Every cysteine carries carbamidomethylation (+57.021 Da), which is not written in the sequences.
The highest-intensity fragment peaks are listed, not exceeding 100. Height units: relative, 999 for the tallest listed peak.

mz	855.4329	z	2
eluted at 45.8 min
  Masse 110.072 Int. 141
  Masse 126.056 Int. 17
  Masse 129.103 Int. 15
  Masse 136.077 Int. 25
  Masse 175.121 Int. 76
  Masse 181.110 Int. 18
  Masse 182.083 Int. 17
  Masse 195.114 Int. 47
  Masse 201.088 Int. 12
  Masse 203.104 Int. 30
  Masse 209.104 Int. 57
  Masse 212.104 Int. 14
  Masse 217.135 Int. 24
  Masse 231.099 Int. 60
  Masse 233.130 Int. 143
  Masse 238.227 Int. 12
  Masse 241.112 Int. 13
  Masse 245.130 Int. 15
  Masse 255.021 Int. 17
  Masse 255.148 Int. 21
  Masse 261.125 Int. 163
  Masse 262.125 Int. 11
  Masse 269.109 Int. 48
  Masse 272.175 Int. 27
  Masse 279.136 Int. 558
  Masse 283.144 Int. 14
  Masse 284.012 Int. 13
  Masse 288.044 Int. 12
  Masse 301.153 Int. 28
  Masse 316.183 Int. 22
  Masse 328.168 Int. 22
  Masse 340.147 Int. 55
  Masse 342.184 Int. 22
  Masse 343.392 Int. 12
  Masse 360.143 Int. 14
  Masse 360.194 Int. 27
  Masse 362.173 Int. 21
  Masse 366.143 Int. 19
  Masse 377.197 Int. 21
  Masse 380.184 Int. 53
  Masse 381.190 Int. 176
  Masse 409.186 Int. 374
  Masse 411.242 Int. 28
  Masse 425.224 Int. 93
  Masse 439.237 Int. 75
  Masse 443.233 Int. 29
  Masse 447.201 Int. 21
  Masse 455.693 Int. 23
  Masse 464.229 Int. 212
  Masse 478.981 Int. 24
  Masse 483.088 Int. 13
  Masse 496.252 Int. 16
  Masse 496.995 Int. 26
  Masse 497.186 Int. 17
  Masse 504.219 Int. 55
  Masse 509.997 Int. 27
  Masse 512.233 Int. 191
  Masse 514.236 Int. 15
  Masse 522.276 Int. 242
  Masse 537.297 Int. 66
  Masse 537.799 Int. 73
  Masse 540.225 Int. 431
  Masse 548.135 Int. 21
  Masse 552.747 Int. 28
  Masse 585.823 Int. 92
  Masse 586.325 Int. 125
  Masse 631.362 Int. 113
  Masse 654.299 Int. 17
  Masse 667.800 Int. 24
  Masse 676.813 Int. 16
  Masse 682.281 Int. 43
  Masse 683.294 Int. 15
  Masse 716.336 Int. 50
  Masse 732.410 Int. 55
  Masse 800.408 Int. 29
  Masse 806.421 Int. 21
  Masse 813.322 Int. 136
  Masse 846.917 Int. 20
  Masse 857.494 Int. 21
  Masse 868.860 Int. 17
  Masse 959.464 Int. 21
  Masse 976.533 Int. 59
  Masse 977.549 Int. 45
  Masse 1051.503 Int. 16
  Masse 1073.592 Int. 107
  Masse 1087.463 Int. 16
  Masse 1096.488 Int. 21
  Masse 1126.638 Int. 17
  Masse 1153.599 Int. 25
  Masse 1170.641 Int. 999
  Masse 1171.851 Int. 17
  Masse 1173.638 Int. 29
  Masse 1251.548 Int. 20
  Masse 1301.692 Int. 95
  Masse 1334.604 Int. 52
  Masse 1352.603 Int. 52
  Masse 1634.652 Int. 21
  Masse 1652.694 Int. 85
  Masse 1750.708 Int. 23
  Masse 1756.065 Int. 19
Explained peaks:
H immonium: 110.072
Y immonium: 136.077
y1: 175.121
internal-AH-28: 181.110
internal-PP: 195.114
b2: 201.088
internal-AH: 209.104
internal-PF-28: 217.135
internal-PY-28: 233.130
internal-HM-28: 241.112
internal-PF: 245.130
y2-17: 255.148
internal-PY: 261.125
internal-HM: 269.109
y2: 272.175
internal-AHM: 340.147
internal-PPF: 342.184
internal-PYV: 360.194
internal-TPY: 362.173
a4: 381.190
b4: 409.186
internal-PPPF: 439.237
internal-PPFT: 443.233
a5: 512.233
y9^2: 537.297
y9^2 isotope: 537.799
b5: 540.225
y10^2: 585.823
y10^2 isotope: 586.325
y5: 631.362
y6: 732.410
precursor-17^2: 846.917
y8: 976.533
y9: 1073.592
y10: 1170.641
y11: 1301.692
Call: AEAHMPPPFTPYVPR
Estimated confidence: firm, 99%
Chemical formula: C80H116N20O20S
Theoretical neutral mass: 1708.8395 Da
Share of listed intensity explained: 60%
Bonds covered: 9 of 14
From protein: Mechanosensitive cation channel TMEM63A (TMEM63A, O94886)
Protein positions: 741-755
Measured neutral mass: 1708.851 Da

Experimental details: Sample origin: Homo sapiens. Fragmented using HCD.